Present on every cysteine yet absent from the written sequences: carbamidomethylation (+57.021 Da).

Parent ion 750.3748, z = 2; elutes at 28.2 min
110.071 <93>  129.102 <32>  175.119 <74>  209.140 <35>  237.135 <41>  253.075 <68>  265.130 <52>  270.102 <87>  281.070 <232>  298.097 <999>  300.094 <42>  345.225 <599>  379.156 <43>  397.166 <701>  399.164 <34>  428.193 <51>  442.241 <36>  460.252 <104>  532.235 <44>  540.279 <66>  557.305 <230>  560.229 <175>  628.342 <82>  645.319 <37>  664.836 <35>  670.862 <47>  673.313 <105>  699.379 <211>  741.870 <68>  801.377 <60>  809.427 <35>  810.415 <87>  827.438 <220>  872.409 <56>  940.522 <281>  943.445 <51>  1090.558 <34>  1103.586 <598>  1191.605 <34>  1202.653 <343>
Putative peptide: CHVYLQAAPN[+0.9840]GIR (confidence 0.99)
Modified residues: deamidation on N10; Matched intensity: 90%; Neutral mass: 1498.735 Da
Peaks accounted for: b2 (298.097) | b3 (397.166) | y3 (345.225) | y10 (1103.586) | y11 (1202.653) | y9 (940.522) | y5 (557.305) | y8 (827.438) | y7 (699.379) | b4 (560.229) | b5 (673.313) | y4 (460.252) | immonium H (110.071) | a2 (270.102) | y8-NH3 (810.415) | y6 (628.342) | y1 (175.119) | precursor-NH3++ (741.870) | y5-NH3 (540.279) | b6 (801.377) | b7 (872.409) | b7-NH3++ (428.193) | b8 (943.445) | a4 (532.235) | b3-H2O (379.156) | internal-HV (237.135) | a5 (645.319) | y4-H2O (442.241) | internal-HV-CO (209.140)

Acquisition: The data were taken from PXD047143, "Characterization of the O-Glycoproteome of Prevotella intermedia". This one is from Prevotella intermedia ATCC 25611 = DSM 20706. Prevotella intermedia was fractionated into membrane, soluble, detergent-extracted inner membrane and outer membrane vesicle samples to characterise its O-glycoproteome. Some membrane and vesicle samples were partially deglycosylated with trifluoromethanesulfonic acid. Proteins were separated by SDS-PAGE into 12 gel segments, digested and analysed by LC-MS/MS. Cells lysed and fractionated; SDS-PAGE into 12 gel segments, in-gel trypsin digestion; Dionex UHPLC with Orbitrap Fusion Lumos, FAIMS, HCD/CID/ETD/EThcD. Sample details: strain: ATCC 25611. Digest: trypsin. Run on Orbitrap Fusion Lumos.